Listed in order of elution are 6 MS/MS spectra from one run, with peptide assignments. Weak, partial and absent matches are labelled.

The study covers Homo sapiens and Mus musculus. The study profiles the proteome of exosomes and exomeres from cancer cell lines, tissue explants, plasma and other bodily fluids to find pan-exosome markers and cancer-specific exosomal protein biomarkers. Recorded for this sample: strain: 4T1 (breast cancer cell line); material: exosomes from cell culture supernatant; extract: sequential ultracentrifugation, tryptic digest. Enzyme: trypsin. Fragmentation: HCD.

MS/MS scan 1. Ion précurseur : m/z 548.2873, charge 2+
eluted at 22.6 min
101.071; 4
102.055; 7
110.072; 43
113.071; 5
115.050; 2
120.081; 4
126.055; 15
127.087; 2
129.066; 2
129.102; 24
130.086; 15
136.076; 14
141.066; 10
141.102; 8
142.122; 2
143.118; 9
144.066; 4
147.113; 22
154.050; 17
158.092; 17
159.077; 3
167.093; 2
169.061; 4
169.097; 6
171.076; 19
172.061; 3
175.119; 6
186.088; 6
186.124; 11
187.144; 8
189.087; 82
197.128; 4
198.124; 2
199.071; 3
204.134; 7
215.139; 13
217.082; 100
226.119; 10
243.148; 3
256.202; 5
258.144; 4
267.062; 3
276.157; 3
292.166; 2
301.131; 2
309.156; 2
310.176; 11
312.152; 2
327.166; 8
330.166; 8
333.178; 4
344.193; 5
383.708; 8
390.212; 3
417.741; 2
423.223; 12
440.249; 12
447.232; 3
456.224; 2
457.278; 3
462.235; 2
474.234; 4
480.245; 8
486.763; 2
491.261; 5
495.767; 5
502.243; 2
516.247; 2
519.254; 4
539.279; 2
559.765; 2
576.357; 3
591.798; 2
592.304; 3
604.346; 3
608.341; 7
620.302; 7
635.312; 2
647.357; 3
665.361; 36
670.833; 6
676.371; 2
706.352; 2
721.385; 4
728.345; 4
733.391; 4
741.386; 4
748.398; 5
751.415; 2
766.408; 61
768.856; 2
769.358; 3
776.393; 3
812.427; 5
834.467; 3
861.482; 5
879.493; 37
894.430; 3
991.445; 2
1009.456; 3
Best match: SELTGK[Carbamidomethyl]FEK [45%]; alternatively SELTGKFE[Carbamidomethyl]K [25%]; alternatively something else [30%]
The site of the modification is ambiguous.
Interpreted peaks for the first candidate:
* 102.055 = immonium E
* 120.081 = immonium F
* 129.102 = y1-H2O
* 130.086 = y1-NH3
* 141.066 = internal TG-H2O
* 147.113 = y1
* 159.077 = internal TG
* 187.144 = internal LT-CO
* 189.087 = a2
* 197.128 = internal LT-H2O
* 199.071 = b2-H2O
* 215.139 = internal LT
* 217.082 = b2
* 258.144 = y2-H2O
* 276.157 = y2
* 312.152 = b3-H2O
* 330.166 = b3
* 344.193 = internal TGK[Carbamidomethyl]
* 383.708 = y6^2
* 390.212 = internal GK[Carbamidomethyl]F
* 423.223 = y3
* 440.249 = y7^2
* 457.278 = internal LTGK[Carbamidomethyl]
* 462.235 = internal K[Carbamidomethyl]FE
* 491.261 = internal TGK[Carbamidomethyl]F
* 495.767 = y8-H2O^2
* 519.254 = internal GK[Carbamidomethyl]FE
* 539.279 = p-H2O^2
* 608.341 = y4
* 647.357 = y5-H2O
* 665.361 = y5
* 748.398 = y6-H2O
* 766.408 = y6
* 861.482 = y7-H2O
* 879.493 = y7

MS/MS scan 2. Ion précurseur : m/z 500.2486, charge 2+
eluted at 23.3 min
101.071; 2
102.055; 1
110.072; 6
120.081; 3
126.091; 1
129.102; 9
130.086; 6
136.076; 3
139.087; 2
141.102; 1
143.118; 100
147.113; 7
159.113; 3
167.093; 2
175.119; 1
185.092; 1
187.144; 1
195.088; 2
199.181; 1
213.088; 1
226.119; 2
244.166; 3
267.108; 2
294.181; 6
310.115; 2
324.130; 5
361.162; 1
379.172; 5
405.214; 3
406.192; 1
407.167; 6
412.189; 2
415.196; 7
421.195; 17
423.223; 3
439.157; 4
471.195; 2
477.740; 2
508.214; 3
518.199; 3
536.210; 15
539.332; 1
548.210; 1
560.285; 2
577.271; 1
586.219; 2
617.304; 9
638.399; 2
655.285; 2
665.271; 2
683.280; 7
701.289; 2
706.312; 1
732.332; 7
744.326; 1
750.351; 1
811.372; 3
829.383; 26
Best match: [Carbamidomethyl]-LPDGHEFK [90%]
Modifications: carbamidomethylation on the N-terminus
Share of listed intensity explained: 79%
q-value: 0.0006
Interpreted peaks:
* 102.055 = immonium E
* 110.072 = immonium H
* 120.081 = immonium F
* 129.102 = y1-H2O
* 130.086 = y1-NH3
* 143.118 = a1
* 147.113 = y1
* 167.093 = internal GH-CO
* 185.092 = internal PD-CO
* 195.088 = internal GH
* 213.088 = internal PD
* 267.108 = internal HE
* 294.181 = y2
* 310.115 = internal DGH
* 324.130 = internal GHE
* 405.214 = y3-H2O
* 407.167 = internal PDGH
* 415.196 = y7^2
* 423.223 = y3
* 439.157 = internal DGHE
* 471.195 = internal GHEF
* 536.210 = internal PDGHE
* 560.285 = y4
* 577.271 = b5
* 617.304 = y5
* 683.280 = internal PDGHEF
* 706.312 = b6
* 732.332 = y6
* 811.372 = y7-H2O
* 829.383 = y7

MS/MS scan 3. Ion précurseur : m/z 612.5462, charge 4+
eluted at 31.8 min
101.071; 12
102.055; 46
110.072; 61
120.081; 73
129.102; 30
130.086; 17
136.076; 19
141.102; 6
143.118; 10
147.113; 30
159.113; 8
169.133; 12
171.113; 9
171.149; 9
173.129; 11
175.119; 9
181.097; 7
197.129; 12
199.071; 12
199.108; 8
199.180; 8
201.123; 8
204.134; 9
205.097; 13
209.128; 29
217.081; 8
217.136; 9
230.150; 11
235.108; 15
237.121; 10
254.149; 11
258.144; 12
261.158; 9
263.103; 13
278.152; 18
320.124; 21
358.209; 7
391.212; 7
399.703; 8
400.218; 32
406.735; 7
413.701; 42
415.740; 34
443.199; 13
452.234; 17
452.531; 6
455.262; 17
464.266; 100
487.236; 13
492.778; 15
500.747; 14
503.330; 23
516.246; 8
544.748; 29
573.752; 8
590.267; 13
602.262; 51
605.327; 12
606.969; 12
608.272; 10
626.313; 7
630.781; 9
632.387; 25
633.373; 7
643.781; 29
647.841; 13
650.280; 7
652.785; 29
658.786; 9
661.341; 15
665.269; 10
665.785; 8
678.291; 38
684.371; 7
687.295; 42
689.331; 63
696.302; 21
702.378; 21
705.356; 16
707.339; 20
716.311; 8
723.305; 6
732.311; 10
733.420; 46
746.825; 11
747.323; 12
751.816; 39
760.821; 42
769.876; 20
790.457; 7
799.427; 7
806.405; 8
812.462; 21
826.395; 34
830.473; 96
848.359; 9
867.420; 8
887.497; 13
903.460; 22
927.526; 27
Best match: [Carbamidomethyl]-NRDFVHFDDTSEPPTETVRK [65%]; alternatively NRD[Carbamidomethyl]FVHFDDTSEPPTETVRK [5%]; alternatively something else [30%]
The site of the modification is ambiguous.
Interpreted peaks for the first candidate:
* 102.055 = immonium E
* 110.072 = immonium H
* 120.081 = immonium F
* 129.102 = y1-H2O
* 130.086 = y1-NH3
* 147.113 = y1
* 171.113 = internal PT-CO
* 173.129 = internal TV-CO
* 181.097 = internal PT-H2O
* 199.071 = internal DT-H2O
* 199.108 = internal PT
* 201.123 = internal TV
* 217.081 = internal DT
* 235.108 = internal DF-CO
* 263.103 = internal DF
* 358.209 = y6-H2O^2
* 406.735 = y7-H2O^2
* 413.701 = b6^2
* 415.740 = y7^2
* 443.199 = b3
* 455.262 = y8-H2O^2
* 464.266 = y8^2
* 487.236 = b7^2
* 503.330 = y4
* 544.748 = b8^2
* 590.267 = b4
* 602.262 = b9^2
* 643.781 = b10-H2O^2
* 652.785 = b10^2
* 661.341 = a5
* 684.371 = internal PTETVR
* 687.295 = b11-H2O^2
* 689.331 = b5
* 696.302 = b11^2
* 707.339 = y18^3
* 733.420 = y6
* 751.816 = b12-H2O^2
* 760.821 = b12^2
* 812.462 = y7-H2O
* 826.395 = b6
* 830.473 = y7
* 927.526 = y8

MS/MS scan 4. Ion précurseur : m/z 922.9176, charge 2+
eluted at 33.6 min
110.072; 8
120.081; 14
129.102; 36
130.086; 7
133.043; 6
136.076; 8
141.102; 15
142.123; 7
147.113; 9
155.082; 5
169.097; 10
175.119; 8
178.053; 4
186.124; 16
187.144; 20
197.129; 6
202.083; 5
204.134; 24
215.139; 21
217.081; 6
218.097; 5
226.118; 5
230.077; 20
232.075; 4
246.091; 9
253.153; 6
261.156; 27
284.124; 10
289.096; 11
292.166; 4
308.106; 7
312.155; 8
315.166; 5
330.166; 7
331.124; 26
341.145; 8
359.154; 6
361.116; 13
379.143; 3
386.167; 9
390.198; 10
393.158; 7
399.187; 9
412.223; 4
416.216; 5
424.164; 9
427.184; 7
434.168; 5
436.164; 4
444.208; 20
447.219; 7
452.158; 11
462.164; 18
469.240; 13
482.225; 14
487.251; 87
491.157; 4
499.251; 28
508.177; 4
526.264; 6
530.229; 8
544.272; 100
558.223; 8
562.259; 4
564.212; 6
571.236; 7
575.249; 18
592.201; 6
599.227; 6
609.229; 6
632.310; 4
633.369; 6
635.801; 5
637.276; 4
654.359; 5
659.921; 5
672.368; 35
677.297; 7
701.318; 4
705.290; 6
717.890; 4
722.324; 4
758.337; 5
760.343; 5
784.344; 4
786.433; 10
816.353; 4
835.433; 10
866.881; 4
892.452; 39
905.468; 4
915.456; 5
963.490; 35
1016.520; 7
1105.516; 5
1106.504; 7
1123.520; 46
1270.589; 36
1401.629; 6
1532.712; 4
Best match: ITDNMFC[Carbamidomethyl]AGYK[Carbamidomethyl]PGEGK [40%]; alternatively ITDNMFC[Carbamidomethyl]AGYKPGE[Carbamidomethyl]GK [35%]; alternatively something else [25%]
The site of the modification is ambiguous.
Interpreted peaks for the first candidate:
* 120.081 = immonium F
* 129.102 = y1-H2O
* 130.086 = y1-NH3
* 133.043 = immonium C(cam)
* 136.076 = immonium Y
* 147.113 = y1
* 155.082 = internal PG
* 186.124 = y2-H2O
* 187.144 = a2
* 197.129 = b2-H2O
* 202.083 = internal DN-CO
* 204.134 = y2
* 215.139 = b2
* 217.081 = internal TD
* 218.097 = internal NM-CO
* 230.077 = internal DN
* 232.075 = internal C[Carbamidomethyl]A
* 246.091 = internal NM
* 284.124 = internal PGE
* 289.096 = internal C[Carbamidomethyl]AG
* 308.106 = internal FC[Carbamidomethyl]
* 312.155 = b3-H2O
* 315.166 = y3-H2O
* 330.166 = b3
* 331.124 = internal TDN
* 341.145 = internal PGEG
* 361.116 = internal DNM
* 379.143 = internal FC[Carbamidomethyl]A
* 390.198 = y4
* 393.158 = internal NMF
* 416.216 = a4
* 427.184 = b4-NH3
* 436.164 = internal FC[Carbamidomethyl]AG
* 444.208 = b4
* 452.158 = internal C[Carbamidomethyl]AGY
* 462.164 = internal TDNM
* 469.240 = y5-H2O
* 487.251 = y5
* 558.223 = b5-NH3
* 562.259 = y10^2
* 575.249 = b5
* 635.801 = y11^2
* 654.359 = y6-H2O
* 672.368 = y6
* 701.318 = y12^2
* 705.290 = b6-NH3
* 722.324 = b6
* 758.337 = y13^2
* 835.433 = y7
* 892.452 = y8
* 963.490 = y9
* 1105.516 = y10-H2O
* 1123.520 = y10
* 1270.589 = y11
* 1401.629 = y12

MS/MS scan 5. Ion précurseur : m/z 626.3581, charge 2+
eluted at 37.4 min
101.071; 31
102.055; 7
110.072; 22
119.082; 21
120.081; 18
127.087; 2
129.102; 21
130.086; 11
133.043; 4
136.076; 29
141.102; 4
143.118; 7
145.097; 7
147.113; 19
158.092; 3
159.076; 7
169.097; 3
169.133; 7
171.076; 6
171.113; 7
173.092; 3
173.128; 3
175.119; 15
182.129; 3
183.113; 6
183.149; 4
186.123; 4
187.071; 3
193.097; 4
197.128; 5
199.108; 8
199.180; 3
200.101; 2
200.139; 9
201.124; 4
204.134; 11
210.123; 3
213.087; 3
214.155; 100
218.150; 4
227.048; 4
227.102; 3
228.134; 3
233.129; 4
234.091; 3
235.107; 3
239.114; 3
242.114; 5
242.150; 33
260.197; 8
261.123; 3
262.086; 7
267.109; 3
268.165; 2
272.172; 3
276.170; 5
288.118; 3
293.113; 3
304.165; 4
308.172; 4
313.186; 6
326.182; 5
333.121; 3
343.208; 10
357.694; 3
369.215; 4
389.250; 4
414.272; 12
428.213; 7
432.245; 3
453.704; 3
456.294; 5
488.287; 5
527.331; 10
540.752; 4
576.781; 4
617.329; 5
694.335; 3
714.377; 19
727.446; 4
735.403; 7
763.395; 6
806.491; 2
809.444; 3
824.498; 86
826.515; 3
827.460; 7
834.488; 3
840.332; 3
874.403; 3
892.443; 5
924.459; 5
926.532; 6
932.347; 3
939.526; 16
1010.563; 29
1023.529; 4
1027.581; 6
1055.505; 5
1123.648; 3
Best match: [Carbamidomethyl]-ALADPTVALPAR [85%]; alternatively something else [15%]
Modifications: carbamidomethylation on the N-terminus
Share of listed intensity explained: 49%
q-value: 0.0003
Interpreted peaks:
* 101.071 = a1
* 141.102 = internal PA-CO
* 143.118 = internal VA-CO
* 158.092 = y1-NH3
* 159.076 = internal AD-CO
* 169.097 = internal PA
* 171.113 = internal VA
* 173.128 = internal TV-CO
* 175.119 = y1
* 183.113 = internal TV-H2O
* 187.071 = internal AD
* 199.108 = internal PT
* 201.124 = internal TV
* 213.087 = internal DP
* 214.155 = a2
* 242.150 = b2
* 313.186 = b3
* 326.182 = y3-NH3
* 343.208 = y3
* 369.215 = internal PTVA
* 428.213 = b4
* 456.294 = y4
* 527.331 = y5
* 727.446 = y7
* 806.491 = y8-H2O
* 824.498 = y8
* 939.526 = y9
* 1010.563 = y10
* 1123.648 = y11

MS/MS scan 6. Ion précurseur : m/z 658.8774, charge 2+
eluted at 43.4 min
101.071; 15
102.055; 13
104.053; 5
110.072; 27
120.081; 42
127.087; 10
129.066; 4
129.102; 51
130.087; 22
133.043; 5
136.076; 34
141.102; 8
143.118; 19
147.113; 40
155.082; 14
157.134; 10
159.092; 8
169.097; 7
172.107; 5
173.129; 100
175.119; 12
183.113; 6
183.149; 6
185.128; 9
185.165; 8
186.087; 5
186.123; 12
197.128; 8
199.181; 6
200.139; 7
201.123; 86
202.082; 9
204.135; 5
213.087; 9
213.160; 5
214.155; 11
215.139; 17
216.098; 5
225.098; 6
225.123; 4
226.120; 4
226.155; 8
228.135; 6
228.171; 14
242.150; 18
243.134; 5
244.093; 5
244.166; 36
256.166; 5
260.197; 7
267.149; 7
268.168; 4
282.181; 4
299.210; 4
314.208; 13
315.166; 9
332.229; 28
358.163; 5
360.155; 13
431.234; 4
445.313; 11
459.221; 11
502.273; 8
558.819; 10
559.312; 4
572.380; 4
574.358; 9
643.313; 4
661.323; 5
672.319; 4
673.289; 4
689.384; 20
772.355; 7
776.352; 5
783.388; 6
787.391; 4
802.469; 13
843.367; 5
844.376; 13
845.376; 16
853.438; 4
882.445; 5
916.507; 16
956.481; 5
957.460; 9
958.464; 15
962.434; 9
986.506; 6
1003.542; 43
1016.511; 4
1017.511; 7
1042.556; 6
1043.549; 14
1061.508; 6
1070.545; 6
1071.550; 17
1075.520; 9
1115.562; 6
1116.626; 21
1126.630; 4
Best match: SLLSNLDEIK[Carbamidomethyl]K [75%]; alternatively something else [25%]
Interpreted peaks:
* 102.055 = immonium E
* 129.102 = y1-H2O
* 130.087 = y1-NH3
* 147.113 = y1
* 173.129 = a2
* 183.113 = b2-H2O
* 201.123 = b2
* 314.208 = b3
* 315.166 = internal LSN
* 332.229 = y2
* 358.163 = internal LDE
* 445.313 = y3
* 502.273 = y8^2
* 558.819 = y9^2
* 574.358 = y4
* 689.384 = y5
* 802.469 = y6
* 916.507 = y7
* 986.506 = y8-NH3
* 1003.542 = y8
* 1116.626 = y9